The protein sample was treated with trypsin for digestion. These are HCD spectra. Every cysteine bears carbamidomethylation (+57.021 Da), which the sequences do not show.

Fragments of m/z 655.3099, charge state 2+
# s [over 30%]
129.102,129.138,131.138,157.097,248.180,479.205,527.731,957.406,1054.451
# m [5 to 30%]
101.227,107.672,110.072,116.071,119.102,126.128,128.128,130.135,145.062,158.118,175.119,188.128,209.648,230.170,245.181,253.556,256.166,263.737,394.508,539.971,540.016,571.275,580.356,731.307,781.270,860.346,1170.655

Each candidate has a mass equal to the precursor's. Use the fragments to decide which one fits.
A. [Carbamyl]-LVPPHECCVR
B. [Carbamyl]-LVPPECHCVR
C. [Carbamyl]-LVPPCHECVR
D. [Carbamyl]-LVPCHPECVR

Choice B ([Carbamyl]-LVPPECHCVR). Matched fragment ions of the b and y series: 8 for A, 10 for B, 8 for C and 7 for D.

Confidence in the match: high, 99%
Interpreted peaks: 527.731 is y8++ | 157.097 is b1 | 479.205 is y7++ | 129.102 is a1 | 957.406 is y7 | 1054.451 is y8 | 110.072 is imm H | 175.119 is y1 | 860.346 is y6 | 731.307 is y5 | 256.166 is b2 | 571.275 is y4 | 781.270 is internal PPECHC